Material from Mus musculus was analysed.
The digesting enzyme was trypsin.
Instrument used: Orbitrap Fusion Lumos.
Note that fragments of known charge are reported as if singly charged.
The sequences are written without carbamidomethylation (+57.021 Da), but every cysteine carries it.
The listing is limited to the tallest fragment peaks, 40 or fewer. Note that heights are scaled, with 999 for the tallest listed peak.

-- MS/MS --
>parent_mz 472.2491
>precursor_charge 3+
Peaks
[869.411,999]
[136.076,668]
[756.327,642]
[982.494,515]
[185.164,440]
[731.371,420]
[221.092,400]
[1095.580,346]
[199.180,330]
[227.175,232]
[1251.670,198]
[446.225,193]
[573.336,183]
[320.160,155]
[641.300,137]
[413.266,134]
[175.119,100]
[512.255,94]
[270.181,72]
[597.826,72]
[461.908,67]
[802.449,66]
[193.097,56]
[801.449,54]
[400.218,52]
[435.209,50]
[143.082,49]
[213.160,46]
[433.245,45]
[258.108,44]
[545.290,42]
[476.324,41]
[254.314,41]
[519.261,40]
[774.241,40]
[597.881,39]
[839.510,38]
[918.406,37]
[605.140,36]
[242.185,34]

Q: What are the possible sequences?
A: YGVIILDEAHER 99%

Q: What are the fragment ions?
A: 869.41 y7+, 136.08 Y immonium, 756.33 y6+, 982.49 y8+, 185.16 internal-VI-CO, 221.09 b2+, 1095.58 y9+, 199.18 internal-II-CO, 227.18 internal-II, 1251.67 y11+, 320.16 b3+, 641.30 y5+, 175.12 y1+, 512.26 y4+, 270.18 internal-GVI, 597.83 y10++, 193.10 a2+, 435.21 y7++, 213.16 internal-VI, 433.25 b4+

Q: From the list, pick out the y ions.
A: y1, y4, y5, y6, y7, y8, y9, y10 and y11.

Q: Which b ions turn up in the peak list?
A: b2, b3 and b4.